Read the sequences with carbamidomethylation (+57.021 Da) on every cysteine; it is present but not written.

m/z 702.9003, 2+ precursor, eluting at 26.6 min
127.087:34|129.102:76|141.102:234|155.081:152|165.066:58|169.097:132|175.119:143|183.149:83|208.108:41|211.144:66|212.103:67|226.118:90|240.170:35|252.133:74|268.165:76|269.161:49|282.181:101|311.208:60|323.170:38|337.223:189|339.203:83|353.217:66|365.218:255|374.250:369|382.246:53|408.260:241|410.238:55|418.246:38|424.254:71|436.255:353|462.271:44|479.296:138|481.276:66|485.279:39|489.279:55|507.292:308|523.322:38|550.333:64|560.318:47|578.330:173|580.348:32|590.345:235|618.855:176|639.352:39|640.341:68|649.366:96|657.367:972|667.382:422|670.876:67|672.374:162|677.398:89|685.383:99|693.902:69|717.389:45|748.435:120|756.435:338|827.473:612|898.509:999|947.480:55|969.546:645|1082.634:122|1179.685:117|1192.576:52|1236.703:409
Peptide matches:
#1 APGPLAAAVPADKAR [0.99]
Modifications: none
Chemical formula: C62H105N19O18
Precursor error: -1.7 ppm
Bond coverage: 13 of 14
Peak assignments:
- 898.509: y9
- 657.367: y6
- 969.546: y10
- 827.473: y8
- 667.382: y14++
- 1236.703: y13
- 374.250: y3
- 436.255: b5
- 756.435: y7
- 507.292: b6
- 365.218: internal PGPL
- 408.260: a5
- 590.345: y12++
- 141.102: a2
- 618.855: y13++
- 578.330: b7
- 155.081: internal PG
- 175.119: y1
- 479.296: a6
- 169.097: b2
- 1082.634: y11
- 748.435: b9
- 1179.685: y12
- 282.181: internal PLA
- 649.366: b8
- 226.118: b3
- 183.149: internal PL-CO
- 339.203: internal GPLA
- 268.165: internal GPL
- 252.133: internal PGP
- 424.254: internal PLAAA
- 693.902: parent-H2O++
- 640.341: y6-NH3
- 353.217: internal PLAA
- 211.144: internal PL
- 550.333: a7
- 489.279: y4
- 560.318: y5
- 208.108: b3-H2O
- 639.352: y6-H2O
- 485.279: y10++
- 323.170: b4
- 523.322: internal PLAAAV
- 418.246: b5-H2O
- 127.087: internal PG-CO

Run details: Recorded for this sample: run type: standard. Method used for fragmentation: HCD. The peptides are synthetic standards.